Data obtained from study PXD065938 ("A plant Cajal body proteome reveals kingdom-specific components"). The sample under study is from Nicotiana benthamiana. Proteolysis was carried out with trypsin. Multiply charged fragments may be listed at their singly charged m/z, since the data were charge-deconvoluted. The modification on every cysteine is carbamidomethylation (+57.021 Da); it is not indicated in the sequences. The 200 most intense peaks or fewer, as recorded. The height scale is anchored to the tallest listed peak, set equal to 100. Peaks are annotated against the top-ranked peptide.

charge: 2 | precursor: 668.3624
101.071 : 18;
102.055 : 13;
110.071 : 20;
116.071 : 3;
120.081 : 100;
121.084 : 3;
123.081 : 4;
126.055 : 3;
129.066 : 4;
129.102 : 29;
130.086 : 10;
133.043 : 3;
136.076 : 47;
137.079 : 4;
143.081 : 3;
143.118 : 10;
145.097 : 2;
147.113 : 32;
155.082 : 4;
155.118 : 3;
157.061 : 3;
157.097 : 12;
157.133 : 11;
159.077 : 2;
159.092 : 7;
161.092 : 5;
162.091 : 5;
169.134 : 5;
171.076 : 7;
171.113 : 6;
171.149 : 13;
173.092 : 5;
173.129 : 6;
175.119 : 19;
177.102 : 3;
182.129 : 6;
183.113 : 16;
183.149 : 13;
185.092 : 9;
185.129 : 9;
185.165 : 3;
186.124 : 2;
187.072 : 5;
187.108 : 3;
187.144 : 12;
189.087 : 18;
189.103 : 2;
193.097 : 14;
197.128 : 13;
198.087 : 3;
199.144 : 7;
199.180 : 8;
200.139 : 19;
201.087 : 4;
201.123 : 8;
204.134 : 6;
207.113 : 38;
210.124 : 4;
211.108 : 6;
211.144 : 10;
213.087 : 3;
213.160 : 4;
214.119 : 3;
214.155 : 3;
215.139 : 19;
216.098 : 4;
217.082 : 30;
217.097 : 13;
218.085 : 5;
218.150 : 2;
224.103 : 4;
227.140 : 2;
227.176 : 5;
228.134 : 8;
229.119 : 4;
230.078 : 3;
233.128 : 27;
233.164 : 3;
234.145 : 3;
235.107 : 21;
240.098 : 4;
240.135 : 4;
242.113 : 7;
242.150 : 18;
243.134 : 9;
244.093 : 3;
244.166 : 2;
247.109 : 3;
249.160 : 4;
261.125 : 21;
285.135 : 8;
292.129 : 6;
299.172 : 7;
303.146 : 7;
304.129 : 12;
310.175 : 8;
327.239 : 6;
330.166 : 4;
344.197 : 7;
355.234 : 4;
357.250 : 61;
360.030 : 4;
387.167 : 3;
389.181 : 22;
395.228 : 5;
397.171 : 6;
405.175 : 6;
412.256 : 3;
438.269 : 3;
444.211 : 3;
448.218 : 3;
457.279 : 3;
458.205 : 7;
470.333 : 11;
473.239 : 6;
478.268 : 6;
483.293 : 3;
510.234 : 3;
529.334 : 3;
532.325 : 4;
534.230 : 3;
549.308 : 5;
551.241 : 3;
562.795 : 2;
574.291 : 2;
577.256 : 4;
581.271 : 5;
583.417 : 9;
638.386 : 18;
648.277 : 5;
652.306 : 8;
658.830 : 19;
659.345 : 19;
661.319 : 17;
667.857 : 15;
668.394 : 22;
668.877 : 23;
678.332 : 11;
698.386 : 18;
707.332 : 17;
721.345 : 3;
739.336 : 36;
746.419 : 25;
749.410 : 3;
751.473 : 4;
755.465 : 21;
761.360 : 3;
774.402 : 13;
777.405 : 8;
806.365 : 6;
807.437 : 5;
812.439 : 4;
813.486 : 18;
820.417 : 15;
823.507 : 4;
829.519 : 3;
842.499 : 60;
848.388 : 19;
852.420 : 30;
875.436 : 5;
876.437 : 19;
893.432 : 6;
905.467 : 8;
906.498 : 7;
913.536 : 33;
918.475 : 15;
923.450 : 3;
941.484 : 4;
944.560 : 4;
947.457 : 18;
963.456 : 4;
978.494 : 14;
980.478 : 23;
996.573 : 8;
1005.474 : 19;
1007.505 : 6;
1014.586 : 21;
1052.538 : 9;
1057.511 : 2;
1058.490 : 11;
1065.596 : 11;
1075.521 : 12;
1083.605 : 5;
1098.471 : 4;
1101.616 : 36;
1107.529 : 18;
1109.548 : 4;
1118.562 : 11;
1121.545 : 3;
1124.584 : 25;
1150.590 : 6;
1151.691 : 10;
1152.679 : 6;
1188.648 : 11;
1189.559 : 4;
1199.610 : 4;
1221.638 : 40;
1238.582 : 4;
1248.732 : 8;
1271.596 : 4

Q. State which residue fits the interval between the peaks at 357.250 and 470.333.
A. Observed difference: 113.083. Matching residue: leucine or isoleucine (L/I). Residue mass: 113.084.

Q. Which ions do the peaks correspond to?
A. y1 +K (147.113), y3 +PI (357.250), y4 +L (470.333), y5 +I (583.417), y7 +GD (755.465), y8 +S (842.499), y9 +A (913.536), y10 +T (1014.586), y11 +S (1101.616), y12 +S (1188.648), b2 +FS (235.107), y1-H2O (129.102), y1-NH3 (130.086), y10-H2O (996.573), y11-H2O (1083.605), b2-H2O (217.097), b3-H2O (304.129), b4-H2O (405.175), a2 (207.113), int. ASG-H2O (198.087), int. ASG (216.098), immonium F (120.081), immonium F M+1 (121.084)

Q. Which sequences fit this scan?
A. FSSTASGDILPIK
Conf.: secure